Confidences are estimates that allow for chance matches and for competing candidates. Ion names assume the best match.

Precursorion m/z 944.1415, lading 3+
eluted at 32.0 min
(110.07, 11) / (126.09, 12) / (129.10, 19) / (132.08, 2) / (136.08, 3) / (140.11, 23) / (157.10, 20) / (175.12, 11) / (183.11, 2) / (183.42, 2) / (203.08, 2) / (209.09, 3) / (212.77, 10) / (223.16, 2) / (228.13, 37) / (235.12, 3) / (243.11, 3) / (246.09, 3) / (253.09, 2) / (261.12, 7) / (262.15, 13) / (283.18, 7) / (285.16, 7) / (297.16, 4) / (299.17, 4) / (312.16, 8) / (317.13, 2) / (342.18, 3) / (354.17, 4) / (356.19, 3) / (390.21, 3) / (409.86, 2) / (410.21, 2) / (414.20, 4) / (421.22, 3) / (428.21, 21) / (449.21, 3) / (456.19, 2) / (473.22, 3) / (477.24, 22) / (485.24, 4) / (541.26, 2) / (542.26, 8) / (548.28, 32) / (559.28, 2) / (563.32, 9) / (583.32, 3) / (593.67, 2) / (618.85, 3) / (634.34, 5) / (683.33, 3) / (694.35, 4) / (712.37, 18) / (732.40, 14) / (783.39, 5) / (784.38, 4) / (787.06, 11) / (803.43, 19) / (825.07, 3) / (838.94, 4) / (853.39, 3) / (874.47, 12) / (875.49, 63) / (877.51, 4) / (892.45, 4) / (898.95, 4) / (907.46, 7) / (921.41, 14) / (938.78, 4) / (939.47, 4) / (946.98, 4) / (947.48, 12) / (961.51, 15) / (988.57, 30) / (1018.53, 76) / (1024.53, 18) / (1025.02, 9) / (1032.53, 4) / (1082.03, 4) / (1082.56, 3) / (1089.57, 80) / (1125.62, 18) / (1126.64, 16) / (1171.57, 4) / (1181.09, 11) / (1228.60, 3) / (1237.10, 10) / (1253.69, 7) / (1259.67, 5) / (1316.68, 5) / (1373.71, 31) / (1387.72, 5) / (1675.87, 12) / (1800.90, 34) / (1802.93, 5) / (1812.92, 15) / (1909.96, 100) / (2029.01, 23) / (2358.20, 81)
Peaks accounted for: 110.07 is Imm-H | 129.10 is a2 | 157.10 is b2 | 175.12 is y1 | 203.08 is internal-AM | 228.13 is b3 | 235.12 is internal-HP | 246.09 is internal-MN | 253.09 is internal-DH | 262.15 is y2 | 312.16 is internal-PVD | 317.13 is internal-AMN | 449.21 is internal-PVDH | 456.19 is b5-NH3 | 473.22 is b5 | 563.32 is y5 | 618.85 is y11-NH3++ | 634.34 is y6 | 683.33 is internal-PVDHPH | 784.38 is b8 | 853.39 is b17++ | 875.49 is y8 | 921.41 is b9 | 946.98 is y18-NH3++ | 988.57 is y9 | 1125.62 is y10 | 1228.60 is b24++ | 1253.69 is y11 | 1373.71 is y12-NH3 | 1675.87 is y16 | 1812.92 is y17 | 1909.96 is y18 | 2029.01 is y19-H2O | 2358.20 is y22
First choice: GVAMNPVDHPHGGGNHQHIGK[+56.0262]ASTISR
Estimated probability: 0.85
Close rivals: something else (0.15)
Chemical formula: C119H188N42O37S | Monoisotopic mass: 2829.3841 Da | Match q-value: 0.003 | From protein: Large ribosomal subunit protein uL2B (RPL2B, P0CX46)

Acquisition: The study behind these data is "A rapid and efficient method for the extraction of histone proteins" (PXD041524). The sample was prepared from Saccharomyces cerevisiae. Digestion protease: trypsin. Recorded on Q Exactive HF.